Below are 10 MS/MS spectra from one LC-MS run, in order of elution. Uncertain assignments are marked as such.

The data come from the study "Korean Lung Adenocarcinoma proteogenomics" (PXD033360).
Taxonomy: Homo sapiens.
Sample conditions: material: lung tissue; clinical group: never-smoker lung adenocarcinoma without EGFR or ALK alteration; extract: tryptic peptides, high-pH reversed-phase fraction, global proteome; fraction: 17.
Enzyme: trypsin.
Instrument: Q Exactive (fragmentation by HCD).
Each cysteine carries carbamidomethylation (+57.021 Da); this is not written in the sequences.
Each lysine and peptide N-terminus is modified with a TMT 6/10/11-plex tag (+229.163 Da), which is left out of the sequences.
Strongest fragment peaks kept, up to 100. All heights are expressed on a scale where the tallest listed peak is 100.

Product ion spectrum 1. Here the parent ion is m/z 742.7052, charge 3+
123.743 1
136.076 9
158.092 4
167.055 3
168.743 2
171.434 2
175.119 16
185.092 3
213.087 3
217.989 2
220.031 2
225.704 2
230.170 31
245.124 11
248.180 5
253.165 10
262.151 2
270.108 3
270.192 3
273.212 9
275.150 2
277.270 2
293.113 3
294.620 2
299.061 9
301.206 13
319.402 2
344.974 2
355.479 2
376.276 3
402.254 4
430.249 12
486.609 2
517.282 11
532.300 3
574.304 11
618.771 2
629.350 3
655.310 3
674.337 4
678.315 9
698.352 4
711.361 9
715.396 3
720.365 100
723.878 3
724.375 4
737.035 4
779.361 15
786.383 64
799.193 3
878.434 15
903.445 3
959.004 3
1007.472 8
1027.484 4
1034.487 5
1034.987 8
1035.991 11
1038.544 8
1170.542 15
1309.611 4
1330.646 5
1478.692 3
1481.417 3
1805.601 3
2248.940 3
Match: AESGPDLRYEVTSGGGGTSR with an M+1 precursor [high, 99%]
Peak assignments: Imm-Y 136.076; y1-NH3 158.092; y1 175.119; internal-PD-CO 185.092; internal-PD 213.087; tag ion 230.170; y2-NH3 245.124; y2 262.151; internal-GPD 270.108; internal-LR 270.192; a1 273.212; internal-YE 293.113; b1 301.206; a2 402.254; b2 430.249; b3 517.282; b4 574.304; y13-NH3++ 655.310; b10++ 674.337; y8 678.315; y14-H2O++ 711.361; y14++ 720.365; b11++ 723.878; b11++ M+1 724.375; y9 779.361; b6 786.383; y10 878.434; b16++ 903.445; y11 1007.472; b8-NH3 1038.544; y12 1170.542; y13-NH3 1309.611; b10-NH3 1330.646

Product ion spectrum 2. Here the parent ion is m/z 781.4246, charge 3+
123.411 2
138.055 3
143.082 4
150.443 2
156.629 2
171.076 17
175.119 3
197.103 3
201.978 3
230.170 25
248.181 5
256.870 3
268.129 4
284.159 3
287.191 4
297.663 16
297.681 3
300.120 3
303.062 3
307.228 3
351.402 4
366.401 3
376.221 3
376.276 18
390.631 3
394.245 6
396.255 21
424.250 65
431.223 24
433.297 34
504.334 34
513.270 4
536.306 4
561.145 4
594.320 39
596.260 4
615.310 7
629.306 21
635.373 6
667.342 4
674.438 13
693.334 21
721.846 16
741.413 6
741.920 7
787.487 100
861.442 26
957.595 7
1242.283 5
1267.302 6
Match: GHP[Oxidation]GPP[Oxidation]GPP[Oxidation]GEQGLP[Oxidation]GLAGK [medium, 65%]
Peak assignments: internal-P[Oxidation]G-CO 143.082; internal-P[Oxidation]G 171.076; tag ion 230.170; internal-P[Oxidation]GP 268.129; internal-GLP[Oxidation] 284.159; b1 287.191; b4++ 297.663; internal-P[Oxidation]GE 300.120; y1 376.276; y6++ 394.245; a2 396.255; b2 424.250; b7++ 431.223; y2 433.297; y3 504.334; b4 594.320; b11++ 629.306; y5 674.438; b12++ 693.334; b13++ 721.846; y13++ 741.413; y13++ M+1 741.920; y6 787.487; b7 861.442; y8 957.595

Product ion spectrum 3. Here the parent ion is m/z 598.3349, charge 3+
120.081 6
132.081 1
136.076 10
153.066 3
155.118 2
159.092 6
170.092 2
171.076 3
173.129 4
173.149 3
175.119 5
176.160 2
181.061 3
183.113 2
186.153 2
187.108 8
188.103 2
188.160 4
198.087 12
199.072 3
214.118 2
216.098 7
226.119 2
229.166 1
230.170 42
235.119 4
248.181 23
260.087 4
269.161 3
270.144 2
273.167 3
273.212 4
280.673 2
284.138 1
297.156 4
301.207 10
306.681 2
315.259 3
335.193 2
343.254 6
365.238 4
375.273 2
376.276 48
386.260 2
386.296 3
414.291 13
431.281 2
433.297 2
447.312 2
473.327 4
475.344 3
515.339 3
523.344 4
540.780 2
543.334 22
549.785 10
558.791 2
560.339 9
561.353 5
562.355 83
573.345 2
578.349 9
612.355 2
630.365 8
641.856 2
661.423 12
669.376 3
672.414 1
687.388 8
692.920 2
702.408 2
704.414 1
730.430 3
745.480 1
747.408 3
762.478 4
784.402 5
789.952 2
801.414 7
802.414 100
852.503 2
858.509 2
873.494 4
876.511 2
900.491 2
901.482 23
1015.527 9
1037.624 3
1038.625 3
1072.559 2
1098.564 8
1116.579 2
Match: ALESGDVNTVW[Oxidation]K [medium, 65%]
Peak assignments: Imm-W 159.092; internal-NT-CO 188.103; internal-NT-H2O 198.087; internal-VN 214.118; internal-NT 216.098; tag ion 230.170; internal-SGD 260.087; a1 273.212; b1 301.207; y1 376.276; a2 386.296; b2 414.291; a3 515.339; b3 543.334; y2-H2O 560.339; y2 578.349; b4-H2O 612.355; b4 630.365; b5-H2O 669.376; b5 687.388; b6-H2O 784.402; b6 802.414; b7 901.482; b8 1015.527; b9-H2O 1098.564; b9 1116.579

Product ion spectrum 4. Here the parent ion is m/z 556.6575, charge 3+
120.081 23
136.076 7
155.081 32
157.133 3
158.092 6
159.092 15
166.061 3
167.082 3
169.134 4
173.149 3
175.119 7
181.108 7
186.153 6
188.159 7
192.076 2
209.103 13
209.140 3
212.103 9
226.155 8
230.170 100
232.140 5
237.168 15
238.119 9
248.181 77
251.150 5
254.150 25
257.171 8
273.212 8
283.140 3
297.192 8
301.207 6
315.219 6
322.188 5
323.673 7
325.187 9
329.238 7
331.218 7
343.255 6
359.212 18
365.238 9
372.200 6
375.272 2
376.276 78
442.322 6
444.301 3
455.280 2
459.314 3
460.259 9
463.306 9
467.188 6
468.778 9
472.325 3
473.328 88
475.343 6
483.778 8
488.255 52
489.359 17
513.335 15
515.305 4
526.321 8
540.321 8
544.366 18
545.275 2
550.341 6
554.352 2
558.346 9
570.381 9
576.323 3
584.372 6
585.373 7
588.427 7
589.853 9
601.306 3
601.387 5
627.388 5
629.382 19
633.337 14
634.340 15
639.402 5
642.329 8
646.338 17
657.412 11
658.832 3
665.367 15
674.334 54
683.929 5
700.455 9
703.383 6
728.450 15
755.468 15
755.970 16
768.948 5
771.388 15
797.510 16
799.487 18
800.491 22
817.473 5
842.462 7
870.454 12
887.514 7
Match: EEWPVPGVAPK with an M+1 precursor [high, 99%]
Peak assignments: Imm-W 159.092; tag ion 230.170; y2++ 237.168; internal-VPG 254.150; internal-PGVA 325.187; a1 331.218; b1 359.212; y1 376.276; a2 460.259; y2 473.328; b2 488.255; y3 544.366; a3 646.338; b3 674.334; y5 700.455; b4 771.388; y6 797.510; a5 842.462; b5 870.454

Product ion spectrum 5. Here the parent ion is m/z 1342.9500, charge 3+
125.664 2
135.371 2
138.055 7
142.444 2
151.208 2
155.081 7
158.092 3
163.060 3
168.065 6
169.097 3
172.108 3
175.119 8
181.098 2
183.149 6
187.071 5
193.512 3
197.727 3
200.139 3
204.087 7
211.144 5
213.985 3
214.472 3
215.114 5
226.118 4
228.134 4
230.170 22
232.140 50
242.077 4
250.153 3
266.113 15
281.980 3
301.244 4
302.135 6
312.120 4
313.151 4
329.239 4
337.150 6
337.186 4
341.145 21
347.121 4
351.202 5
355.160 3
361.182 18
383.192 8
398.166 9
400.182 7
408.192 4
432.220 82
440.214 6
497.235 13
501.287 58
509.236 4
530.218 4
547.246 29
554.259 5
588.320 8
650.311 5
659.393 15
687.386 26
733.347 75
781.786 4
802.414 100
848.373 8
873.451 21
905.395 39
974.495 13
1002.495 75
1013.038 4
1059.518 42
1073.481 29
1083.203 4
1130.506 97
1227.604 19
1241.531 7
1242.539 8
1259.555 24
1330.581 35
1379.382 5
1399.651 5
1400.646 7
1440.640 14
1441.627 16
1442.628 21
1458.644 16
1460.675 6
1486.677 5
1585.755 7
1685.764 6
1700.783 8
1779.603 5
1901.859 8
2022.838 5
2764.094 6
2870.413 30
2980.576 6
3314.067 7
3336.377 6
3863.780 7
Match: VGDSVDAEGPAGDSVDAEGPLGDNIQAEGPAGDSVDAEGR with an M+2 precursor [high, 99%]
Peak assignments: internal-GP 155.081; y1-NH3 158.092; internal-PA 169.097; y1 175.119; y3++ 181.098; internal-PL-CO 183.149; internal-DA 187.071; internal-NI-CO 200.139; internal-PL 211.144; y2-NH3 215.114; internal-GPA 226.118; internal-NI 228.134; tag ion 230.170; y2 232.140; a1 301.244; internal-DSV 302.135; b1 329.239; internal-PAGD 341.145; internal-AEGP 355.160; y3 361.182; internal-PLGD 383.192; internal-LGDN 400.182; y4 432.220; internal-PLGDN 497.235; b3 501.287; y5-NH3 530.218; y5 547.246; b4 588.320; a5 659.393; b5 687.386; y7 733.347; b6 802.414; y8 848.373; b7 873.451; y9 905.395; a8 974.495; b8 1002.495; b9 1059.518; y11 1073.481; y12 1130.506; b11 1227.604; y13-H2O 1241.531; y13-H2O M+1 1242.539; y13 1259.555; y14 1330.581; b13 1399.651; b13 M+1 1400.646; y15-H2O 1440.640; y15-NH3 1441.627; y15-NH3 M+1 1442.628; y15 1458.644; b14 1486.677; b15 1585.755; y17 1685.764; b16 1700.783

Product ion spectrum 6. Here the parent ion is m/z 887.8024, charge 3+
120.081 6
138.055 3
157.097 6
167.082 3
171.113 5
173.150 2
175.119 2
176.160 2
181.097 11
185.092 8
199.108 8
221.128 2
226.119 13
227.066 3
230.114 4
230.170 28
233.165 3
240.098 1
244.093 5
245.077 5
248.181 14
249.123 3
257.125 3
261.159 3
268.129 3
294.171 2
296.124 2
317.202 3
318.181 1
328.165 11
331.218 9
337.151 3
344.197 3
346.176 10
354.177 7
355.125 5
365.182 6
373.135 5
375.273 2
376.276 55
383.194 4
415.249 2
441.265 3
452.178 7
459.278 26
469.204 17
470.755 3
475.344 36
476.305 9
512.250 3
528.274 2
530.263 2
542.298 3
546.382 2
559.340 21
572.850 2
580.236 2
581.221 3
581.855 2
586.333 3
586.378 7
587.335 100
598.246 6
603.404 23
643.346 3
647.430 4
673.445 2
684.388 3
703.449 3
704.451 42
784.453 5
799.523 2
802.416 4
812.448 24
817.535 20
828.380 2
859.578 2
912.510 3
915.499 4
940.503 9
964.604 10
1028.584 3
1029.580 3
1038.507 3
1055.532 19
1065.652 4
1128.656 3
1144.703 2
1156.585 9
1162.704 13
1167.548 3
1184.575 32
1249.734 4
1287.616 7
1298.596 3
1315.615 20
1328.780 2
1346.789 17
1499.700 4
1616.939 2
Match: TQQPQQDEMPSPTFLTQVK [high, 99%]
Peak assignments: Imm-F 120.081; internal-PS-CO 157.097; internal-PS-H2O 167.082; internal-PT-CO 171.113; internal-PT-H2O 181.097; internal-PS 185.092; internal-PT 199.108; internal-TF-CO 221.128; internal-QP 226.119; internal-DE-H2O 227.066; internal-TQ 230.114; tag ion 230.170; internal-FL-CO 233.165; internal-QD 244.093; internal-DE 245.077; internal-TF 249.123; internal-QQ 257.125; internal-FL 261.159; internal-PTF-H2O 328.165; b1 331.218; internal-PTF 346.176; internal-QQP 354.177; internal-QDE-H2O 355.125; internal-QDE 373.135; y1 376.276; internal-PSPT 383.194; b2-H2O 441.265; b2 459.278; internal-PQQD 469.204; y2 475.344; internal-PSPTF 530.263; a3 559.340; y8-H2O++ 572.850; y8++ 581.855; y3-NH3 586.378; b3 587.335; internal-PQQDE 598.246; y3 603.404; internal-PSPTFL 643.346; b4 684.388; y4 704.451; a5 784.453; y5-H2O 799.523; b5 812.448; y5 817.535; a6 912.510; b6 940.503; y6 964.604; b7-NH3 1038.507; b7 1055.532; y7 1065.652; y8-H2O 1144.703; a8 1156.585; y8 1162.704; b8-NH3 1167.548; b8 1184.575; y9 1249.734; a9 1287.616; b9-NH3 1298.596; b9 1315.615; y10-H2O 1328.780; y10 1346.789; b11 1499.700

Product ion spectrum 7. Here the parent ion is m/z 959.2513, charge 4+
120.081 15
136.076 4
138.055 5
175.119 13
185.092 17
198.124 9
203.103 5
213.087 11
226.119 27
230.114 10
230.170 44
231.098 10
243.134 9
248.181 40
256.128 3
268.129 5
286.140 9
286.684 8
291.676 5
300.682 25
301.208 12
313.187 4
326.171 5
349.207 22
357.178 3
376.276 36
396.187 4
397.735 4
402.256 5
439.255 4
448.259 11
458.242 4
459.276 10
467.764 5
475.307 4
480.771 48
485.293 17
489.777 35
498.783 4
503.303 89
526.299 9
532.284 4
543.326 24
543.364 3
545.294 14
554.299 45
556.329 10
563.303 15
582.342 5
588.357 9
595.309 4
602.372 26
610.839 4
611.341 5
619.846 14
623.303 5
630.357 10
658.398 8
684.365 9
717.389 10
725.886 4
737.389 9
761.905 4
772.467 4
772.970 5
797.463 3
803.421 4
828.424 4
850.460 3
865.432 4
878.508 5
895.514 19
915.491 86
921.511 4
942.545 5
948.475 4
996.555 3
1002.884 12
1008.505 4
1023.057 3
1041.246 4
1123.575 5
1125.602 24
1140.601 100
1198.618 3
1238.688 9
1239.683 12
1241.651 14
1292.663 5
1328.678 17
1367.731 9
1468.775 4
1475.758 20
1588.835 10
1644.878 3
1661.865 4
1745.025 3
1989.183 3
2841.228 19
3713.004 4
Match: ATTPPPTTELETATTTTTQALFSTPQPTSSPGLTR with an M+2 precursor [high, 98%]
Peak assignments: Imm-F 120.081; y1 175.119; internal-SP 185.092; internal-PQ-CO 198.124; internal-TT 203.103; internal-TE-H2O 213.087; internal-PQ 226.119; internal-TQ 230.114; tag ion 230.170; internal-TE 231.098; internal-EL 243.134; internal-STP-H2O 268.129; internal-STP 286.140; b1 301.208; internal-QAL 313.187; b2 402.256; a3 475.307; b3-H2O 485.293; b3 503.303; y5-NH3 526.299; y5 543.326; b4-H2O 582.342; internal-PPPTTE 623.303; y6 630.357; y7 717.389; b7 895.514; y9 915.491; b8 996.555; y11-NH3 1123.575; b9 1125.602; y11 1140.601; b10 1238.688; b10 M+1 1239.683; y12 1241.651; y13 1328.678; b11 1367.731; b12 1468.775; y14 1475.758; y15 1588.835

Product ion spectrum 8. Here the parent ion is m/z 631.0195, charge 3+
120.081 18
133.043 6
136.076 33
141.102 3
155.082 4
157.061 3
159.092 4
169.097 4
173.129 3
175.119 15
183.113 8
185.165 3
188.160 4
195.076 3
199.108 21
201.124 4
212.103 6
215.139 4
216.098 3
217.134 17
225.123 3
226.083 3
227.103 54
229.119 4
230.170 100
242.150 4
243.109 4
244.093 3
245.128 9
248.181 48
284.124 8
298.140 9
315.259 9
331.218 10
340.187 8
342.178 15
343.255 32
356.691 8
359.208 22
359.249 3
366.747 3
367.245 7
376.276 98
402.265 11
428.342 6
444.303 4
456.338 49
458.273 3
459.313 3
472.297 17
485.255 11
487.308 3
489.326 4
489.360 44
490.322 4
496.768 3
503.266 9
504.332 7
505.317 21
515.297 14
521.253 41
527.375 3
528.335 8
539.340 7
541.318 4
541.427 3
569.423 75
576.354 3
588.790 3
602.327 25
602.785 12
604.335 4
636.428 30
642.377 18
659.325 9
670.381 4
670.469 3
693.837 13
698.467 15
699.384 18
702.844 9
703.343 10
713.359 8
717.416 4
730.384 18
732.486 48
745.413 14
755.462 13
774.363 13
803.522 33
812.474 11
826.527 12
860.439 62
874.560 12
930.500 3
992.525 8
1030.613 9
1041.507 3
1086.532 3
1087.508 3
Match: EICLDPEAPFLK with an M+1 precursor [high, 99%]
Peak assignments: Imm-F 120.081; Imm-C(cam) 133.043; tag ion 230.170; internal-PEA 298.140; a1 331.218; y1-NH3 359.249; y4++ 367.245; y1 376.276; a2 444.303; b2 472.297; y2 489.360; a3 604.335; y3 636.428; a4 717.416; b4 745.413; b5 860.439; y7 1030.613; b7 1086.532

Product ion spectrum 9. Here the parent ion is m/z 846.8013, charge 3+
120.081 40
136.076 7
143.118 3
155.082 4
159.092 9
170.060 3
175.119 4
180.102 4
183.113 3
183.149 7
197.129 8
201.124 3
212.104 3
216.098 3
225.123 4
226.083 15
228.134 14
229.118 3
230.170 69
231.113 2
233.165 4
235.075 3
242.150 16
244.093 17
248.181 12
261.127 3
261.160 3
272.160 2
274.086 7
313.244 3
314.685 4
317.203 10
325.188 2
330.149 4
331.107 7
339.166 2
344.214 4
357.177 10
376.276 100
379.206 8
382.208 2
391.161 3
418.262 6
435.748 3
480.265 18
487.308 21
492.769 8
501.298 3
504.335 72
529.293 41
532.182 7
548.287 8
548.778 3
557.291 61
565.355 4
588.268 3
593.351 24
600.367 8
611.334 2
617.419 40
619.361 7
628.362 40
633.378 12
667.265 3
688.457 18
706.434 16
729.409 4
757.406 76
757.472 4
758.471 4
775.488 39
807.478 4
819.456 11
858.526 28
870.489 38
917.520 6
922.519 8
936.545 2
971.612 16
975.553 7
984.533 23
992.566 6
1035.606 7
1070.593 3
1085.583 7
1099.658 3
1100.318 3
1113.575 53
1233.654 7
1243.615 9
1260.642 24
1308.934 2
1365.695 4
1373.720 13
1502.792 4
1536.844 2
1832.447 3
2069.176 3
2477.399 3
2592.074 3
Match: NGQVELNEFLQLM[Oxidation]SAIQK with an M+2 precursor [high, 99%]
Peak assignments: Imm-F 120.081; internal-VE-CO 201.124; internal-NE-CO 216.098; internal-NE-H2O 226.083; internal-QV 228.134; internal-VE 229.118; tag ion 230.170; internal-FL-CO 233.165; internal-M[Oxidation]S 235.075; internal-LQ 242.150; internal-NE 244.093; internal-LM[Oxidation] 261.127; internal-FL 261.160; internal-SAI 272.160; internal-QVE-H2O 339.166; b1 344.214; internal-QVE 357.177; y1 376.276; internal-NEF 391.161; y2-NH3 487.308; a3 501.298; y2 504.335; b3 529.293; a4 600.367; b4-NH3 611.334; y3 617.419; b4 628.362; y4 688.457; a5 729.409; b5 757.406; y5-H2O 757.472; y5-H2O M+1 758.471; y5 775.488; y6-CH4SO 858.526; b6 870.489; y6 922.519; y7-CH4SO 971.612; b7 984.533; y7 1035.606; a8 1085.583; b8 1113.575; b9-NH3 1243.615; b9 1260.642; b10 1373.720

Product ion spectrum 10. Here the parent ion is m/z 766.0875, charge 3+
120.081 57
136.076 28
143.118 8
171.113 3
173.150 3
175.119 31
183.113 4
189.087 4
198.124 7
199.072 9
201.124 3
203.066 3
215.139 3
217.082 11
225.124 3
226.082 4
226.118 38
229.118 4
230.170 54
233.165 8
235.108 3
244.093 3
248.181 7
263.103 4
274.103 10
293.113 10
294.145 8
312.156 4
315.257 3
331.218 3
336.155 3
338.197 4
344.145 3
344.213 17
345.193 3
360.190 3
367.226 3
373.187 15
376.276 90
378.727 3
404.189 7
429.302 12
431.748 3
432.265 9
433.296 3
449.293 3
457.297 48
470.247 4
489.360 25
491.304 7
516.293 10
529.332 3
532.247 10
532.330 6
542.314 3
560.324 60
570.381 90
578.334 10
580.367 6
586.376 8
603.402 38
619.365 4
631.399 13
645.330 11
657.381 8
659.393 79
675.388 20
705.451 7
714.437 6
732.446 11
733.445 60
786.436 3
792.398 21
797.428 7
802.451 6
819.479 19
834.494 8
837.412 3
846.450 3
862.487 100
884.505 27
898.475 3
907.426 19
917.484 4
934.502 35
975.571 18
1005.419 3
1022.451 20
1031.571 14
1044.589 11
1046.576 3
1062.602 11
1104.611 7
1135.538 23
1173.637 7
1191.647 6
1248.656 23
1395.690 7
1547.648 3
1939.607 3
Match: NLLYELSEGIDSENLK with an M+1 precursor [high, 99%]
Peak assignments: Imm-Y 136.076; internal-GI-CO 143.118; internal-GI 171.113; internal-LS-H2O 183.113; internal-SE-CO 189.087; internal-SE-H2O 199.072; internal-LS 201.124; internal-DS 203.066; internal-SE 217.082; internal-EN-H2O 226.082; internal-ID 229.118; tag ion 230.170; internal-EN 244.093; internal-SEG 274.103; internal-YE 293.113; b1 344.213; y1 376.276; a2 429.302; b2 457.297; y2 489.360; b3 570.381; y3-NH3 586.376; y3 603.402; a4 705.451; y4-H2O 714.437; y4 732.446; b4 733.445; y5-NH3 802.451; y5 819.479; a5 834.494; b5 862.487; y6-NH3 917.484; y6 934.502; b6 975.571; b7-H2O 1044.589; b7 1062.602; y8 1104.611; b8-H2O 1173.637; b8 1191.647; b9 1248.656